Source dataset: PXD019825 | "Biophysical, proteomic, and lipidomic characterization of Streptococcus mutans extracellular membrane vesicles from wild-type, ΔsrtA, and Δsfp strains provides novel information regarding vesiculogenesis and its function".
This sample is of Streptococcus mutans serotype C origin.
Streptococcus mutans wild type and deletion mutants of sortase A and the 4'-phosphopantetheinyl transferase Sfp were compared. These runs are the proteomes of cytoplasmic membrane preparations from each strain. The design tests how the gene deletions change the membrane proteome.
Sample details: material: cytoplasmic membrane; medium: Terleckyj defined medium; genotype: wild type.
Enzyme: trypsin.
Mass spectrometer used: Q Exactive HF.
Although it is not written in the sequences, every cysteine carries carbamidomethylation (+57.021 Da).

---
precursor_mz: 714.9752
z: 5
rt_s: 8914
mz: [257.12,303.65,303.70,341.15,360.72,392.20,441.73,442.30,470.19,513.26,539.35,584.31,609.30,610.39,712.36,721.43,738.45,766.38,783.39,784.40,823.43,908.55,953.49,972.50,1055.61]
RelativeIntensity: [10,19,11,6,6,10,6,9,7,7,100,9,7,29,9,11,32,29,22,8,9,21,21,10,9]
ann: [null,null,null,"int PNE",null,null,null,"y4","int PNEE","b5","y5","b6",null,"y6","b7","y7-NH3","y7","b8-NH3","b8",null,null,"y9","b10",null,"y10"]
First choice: QLGVDAQAVALGNPNEETAFVLDYFGIQAPPVVK
Assignment confidence: high
Other possibilities: none
Precursor mass error: -0.3 ppm | Bonds covered: 11 of 33 | Protein: Probable manganese-dependent inorganic pyrophosphatase (ppaC, O68579) | Protein's organism: Streptococcus mutans | Neutral mass: 3569.840 Da | Residues whose order the peaks leave open: Q1-D5, V9-A10, L11-Y24, G26-I27, P31-K34